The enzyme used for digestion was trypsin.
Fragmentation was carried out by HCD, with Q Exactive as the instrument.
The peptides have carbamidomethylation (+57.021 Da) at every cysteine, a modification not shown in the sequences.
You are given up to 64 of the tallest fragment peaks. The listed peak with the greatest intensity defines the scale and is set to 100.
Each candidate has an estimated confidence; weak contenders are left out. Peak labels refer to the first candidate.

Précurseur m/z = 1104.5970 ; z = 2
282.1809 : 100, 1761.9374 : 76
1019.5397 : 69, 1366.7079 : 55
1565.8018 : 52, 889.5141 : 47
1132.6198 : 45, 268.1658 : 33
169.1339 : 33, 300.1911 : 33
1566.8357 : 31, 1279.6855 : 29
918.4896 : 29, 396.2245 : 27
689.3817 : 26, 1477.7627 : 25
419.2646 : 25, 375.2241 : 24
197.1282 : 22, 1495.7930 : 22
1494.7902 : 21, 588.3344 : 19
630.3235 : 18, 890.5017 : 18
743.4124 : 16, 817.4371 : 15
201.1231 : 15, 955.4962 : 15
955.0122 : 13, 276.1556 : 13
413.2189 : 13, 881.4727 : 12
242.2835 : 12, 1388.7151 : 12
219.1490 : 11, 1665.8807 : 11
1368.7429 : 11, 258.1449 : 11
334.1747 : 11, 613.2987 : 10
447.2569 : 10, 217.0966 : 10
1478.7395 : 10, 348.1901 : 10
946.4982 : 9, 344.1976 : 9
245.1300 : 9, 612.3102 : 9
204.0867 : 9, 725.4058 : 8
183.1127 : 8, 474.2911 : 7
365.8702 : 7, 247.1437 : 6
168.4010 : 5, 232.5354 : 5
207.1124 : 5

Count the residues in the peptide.
20 amino acid residues.

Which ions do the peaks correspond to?
* 276.1556 = y(2) +EK
* 375.2241 = y(3) +V
* 474.2911 = y(4) +V
* 588.3344 = y(5) +N
* 689.3817 = y(6) +T
* 817.4371 = y(7) +Q
* 918.4896 = y(8) +T
* 1019.5397 = y(9) +T
* 1132.6198 = y(10) +I
* 1279.6855 = y(11) +F
* 1366.7079 = y(12) +S
* 1494.7902 = y(13) +Q
* 1565.8018 = y(14) +A
* 1761.9374 = y(16) +PV
* 881.4727 = y(16)++
* 955.0122 = y(17)++ +F
* 201.1231 = b(2) +LS
* 300.1911 = b(3) +V
* 447.2569 = b(4) +F
* 258.1449 = y(2)-H2O
* 1477.7627 = y(13)-NH3
* 946.4982 = y(17)-NH3++
* 183.1127 = b(2)-H2O
* 282.1809 = b(3)-H2O
* 419.2646 = a(4)
* 169.1339 = int(PV-CO)
* 197.1282 = int(PV)
* 219.1490 = int(VF-CO)
* 245.1300 = int(FP)
* 247.1437 = int(VF)
* 268.1658 = int(PVA)
* 334.1747 = int(SVF)
* 344.1976 = int(VFP)
* 348.1901 = int(SFI)
* 396.2245 = int(PVAQ)
* 630.3235 = int(PVAQSF)
* 1495.7930 = y(13) 13C

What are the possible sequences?
LSVFPVAQSFITTQTNVVEK, 99%

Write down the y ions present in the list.
y2, y3, y4, y5, y6, y7, y8, y9, y10, y11, y12, y13, y14, y16 and y17.

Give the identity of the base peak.
The ion b(3)-H2O accounts for m/z 282.1809: the first 3 residues (LSV), charge 1+ after loss of water.

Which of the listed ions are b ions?
b2, b3 and b4.

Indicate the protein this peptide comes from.
Glycerophosphodiester phosphodiesterase GDPDL3 (GDPDL3, Q9SZ11, Arabidopsis thaliana), residues 586 to 605; number of other genes with the same peptide: 3.